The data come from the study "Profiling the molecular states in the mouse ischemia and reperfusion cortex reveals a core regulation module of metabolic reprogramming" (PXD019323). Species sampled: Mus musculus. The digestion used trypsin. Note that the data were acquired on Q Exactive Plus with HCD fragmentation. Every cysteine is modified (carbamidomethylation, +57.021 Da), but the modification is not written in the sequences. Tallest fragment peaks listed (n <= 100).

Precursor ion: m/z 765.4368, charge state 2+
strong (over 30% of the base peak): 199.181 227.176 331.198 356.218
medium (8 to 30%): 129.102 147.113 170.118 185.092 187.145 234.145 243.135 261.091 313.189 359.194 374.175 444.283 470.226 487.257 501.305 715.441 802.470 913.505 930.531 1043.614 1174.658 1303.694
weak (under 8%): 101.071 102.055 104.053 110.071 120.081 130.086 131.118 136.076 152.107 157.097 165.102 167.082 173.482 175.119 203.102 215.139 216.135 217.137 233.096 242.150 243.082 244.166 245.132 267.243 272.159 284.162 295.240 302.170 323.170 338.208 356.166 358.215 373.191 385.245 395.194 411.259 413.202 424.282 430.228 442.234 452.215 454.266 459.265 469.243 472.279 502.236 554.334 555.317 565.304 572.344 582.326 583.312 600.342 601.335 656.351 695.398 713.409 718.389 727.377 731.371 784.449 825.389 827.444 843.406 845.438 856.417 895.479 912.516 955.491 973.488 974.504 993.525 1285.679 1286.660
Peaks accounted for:
147.113  y1 +K
234.145  y2 +S
331.198  y3 +P
444.283  y4 +L
501.305  y5 +G
715.441  y6 +K[hydroxyisobutyryl]
802.470  y7 +S
930.531  y8 +Q
1043.614  y9 +L
1174.658  y10 +M
1303.694  y11 +E
227.176  b2 +LL
356.218  b3 +E
487.257  b4 +M
600.342  b5 +L
129.102  y1-H2O
130.086  y1-NH3
216.135  y2-H2O
313.189  y3-H2O
784.449  y7-H2O
912.516  y8-H2O
913.505  y8-NH3
1285.679  y11-H2O
1286.660  y11-NH3
338.208  b3-H2O
199.181  a2
459.265  a4
157.097  internal PS-CO
167.082  internal PS-H2O
185.092  internal PS
215.139  internal LE-CO
217.137  internal ML-CO
233.096  internal EM-CO
242.150  internal LQ
243.082  internal EM-H2O
243.135  internal LE
244.166  internal K[hydroxyisobutyryl]G-CO
245.132  internal ML
261.091  internal EM
272.159  internal K[hydroxyisobutyryl]G
284.162  internal SK[hydroxyisobutyryl]-H2O
302.170  internal SK[hydroxyisobutyryl]
356.166  internal LEM-H2O
359.194  internal SK[hydroxyisobutyryl]G
373.191  internal MLQ
374.175  internal LEM
385.245  internal K[hydroxyisobutyryl]GL
430.228  internal QSK[hydroxyisobutyryl]
472.279  internal SK[hydroxyisobutyryl]GL
502.236  internal EMLQ
101.071  immonium Q
102.055  immonium E
104.053  immonium M
Candidate: LLEMLQSK[hydroxyisobutyryl]GLPSK
Confidence: very likely
Mods: hydroxyisobutyrylation on K8
Elemental formula: C68H120N16O21S
Precursor mass error: +3.6 ppm
Share of listed intensity explained: 82%
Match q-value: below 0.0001
Organism: Mus musculus